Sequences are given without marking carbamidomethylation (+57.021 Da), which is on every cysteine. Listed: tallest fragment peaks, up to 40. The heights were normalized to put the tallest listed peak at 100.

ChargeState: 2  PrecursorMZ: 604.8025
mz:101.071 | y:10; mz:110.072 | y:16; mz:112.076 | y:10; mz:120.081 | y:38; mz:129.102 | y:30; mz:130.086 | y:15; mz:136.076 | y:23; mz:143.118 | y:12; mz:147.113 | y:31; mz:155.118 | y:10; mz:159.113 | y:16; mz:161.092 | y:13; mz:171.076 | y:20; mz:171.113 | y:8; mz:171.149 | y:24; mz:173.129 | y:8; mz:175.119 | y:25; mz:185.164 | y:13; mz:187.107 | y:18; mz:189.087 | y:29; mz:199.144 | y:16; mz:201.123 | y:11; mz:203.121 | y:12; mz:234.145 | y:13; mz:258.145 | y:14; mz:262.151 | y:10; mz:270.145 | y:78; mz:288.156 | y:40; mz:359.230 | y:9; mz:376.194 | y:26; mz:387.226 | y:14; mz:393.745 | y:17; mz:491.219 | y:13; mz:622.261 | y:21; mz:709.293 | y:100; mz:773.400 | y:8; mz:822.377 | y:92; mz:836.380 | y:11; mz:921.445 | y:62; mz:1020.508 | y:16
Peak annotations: [(175.119, "y1"), (262.151, "y2"), (376.194, "y3"), (491.219, "y4"), (622.261, "y5"), (709.293, "y6"), (822.377, "y7"), (921.445, "y8"), (1020.508, "y9"), (189.087, "b2"), (288.156, "b3"), (387.226, "b4"), (171.076, "b2-H2O"), (270.145, "b3-H2O"), (161.092, "a2"), (359.230, "a4"), (159.113, "internal-SV-CO"), (171.149, "internal-VV-CO"), (173.129, "internal-LS-CO"), (187.107, "internal-SV"), (199.144, "internal-VV"), (201.123, "internal-LS")]
Putative peptide: TSVVLSMDNSR, 0.99
Mods: none | Chemical formula: C48H85N15O19S | Calculated mass: 1207.5867 Da | Matched intensity: 69%

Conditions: The sample was taken from Homo sapiens. Sample conditions: material: colorectal tissue, microdissected cells (FFPE); clinical group: adenoma. Precursors were fragmented using HCD.